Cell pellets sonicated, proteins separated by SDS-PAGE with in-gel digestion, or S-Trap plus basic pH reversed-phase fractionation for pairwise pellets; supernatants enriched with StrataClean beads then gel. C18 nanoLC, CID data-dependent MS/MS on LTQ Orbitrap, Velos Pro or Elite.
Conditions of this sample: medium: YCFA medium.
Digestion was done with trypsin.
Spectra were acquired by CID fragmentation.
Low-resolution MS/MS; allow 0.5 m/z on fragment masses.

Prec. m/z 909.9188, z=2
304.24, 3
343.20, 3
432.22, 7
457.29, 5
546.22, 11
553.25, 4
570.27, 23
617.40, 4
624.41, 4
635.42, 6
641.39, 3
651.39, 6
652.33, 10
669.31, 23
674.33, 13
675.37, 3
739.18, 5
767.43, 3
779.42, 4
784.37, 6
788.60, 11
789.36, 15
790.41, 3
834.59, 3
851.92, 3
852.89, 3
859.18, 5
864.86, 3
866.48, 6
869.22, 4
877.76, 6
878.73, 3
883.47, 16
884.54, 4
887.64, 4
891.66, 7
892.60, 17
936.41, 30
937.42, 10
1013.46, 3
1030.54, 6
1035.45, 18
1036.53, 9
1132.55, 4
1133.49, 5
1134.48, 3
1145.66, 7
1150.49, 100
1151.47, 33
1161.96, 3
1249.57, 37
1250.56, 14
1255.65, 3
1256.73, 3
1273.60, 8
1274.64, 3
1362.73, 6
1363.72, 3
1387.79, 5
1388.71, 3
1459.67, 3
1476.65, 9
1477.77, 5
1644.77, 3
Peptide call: DQVNLVDVM[+15.9949]DGANGAER - 0.99
Mods: oxidation on M9; Chemical formula: C72H119N23O30S; Monoisotopic mass: 1817.8214 Da; Intensity explained: 85%; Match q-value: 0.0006; Source protein: Glucose-6-phosphate isomerase (pgi, A0A1M5WR47); Protein positions: 21-37; Neutral mass: 1817.823 Da; Stretches of unproven order: D1-Q2, G14-A15
Fragment matches:
304.24,y2
432.22,y4
546.22,y5
617.40,y6
674.33,y7
789.36,y8
936.41,y9
1035.45,y10
1150.49,y11
1249.57,y12
1362.73,y13
1476.65,y14
788.60,y15++
343.20,b3
457.29,b4
570.27,b5
669.31,b6
784.37,b7
883.47,b8
1030.54,b9
1145.66,b10
1273.60,b12
1644.77,b16
1132.55,y11-H2O
1133.49,y11-NH3
1459.67,y14-NH3
553.25,b5-NH3
651.39,b6-H2O
652.33,b6-NH3
767.43,b7-NH3
866.48,b8-NH3
1013.46,b9-NH3
1255.65,b12-H2O
641.39,a6
675.37,y7 M+1
790.41,y8 M+1
884.54,b8 M+1
937.42,y9 M+1
1036.53,y10 M+1
1134.48,y11-NH3 M+1
1151.47,y11 M+1
1250.56,y12 M+1
1256.73,b12-H2O M+1
1274.64,b12 M+1
1363.72,y13 M+1
1477.77,y14 M+1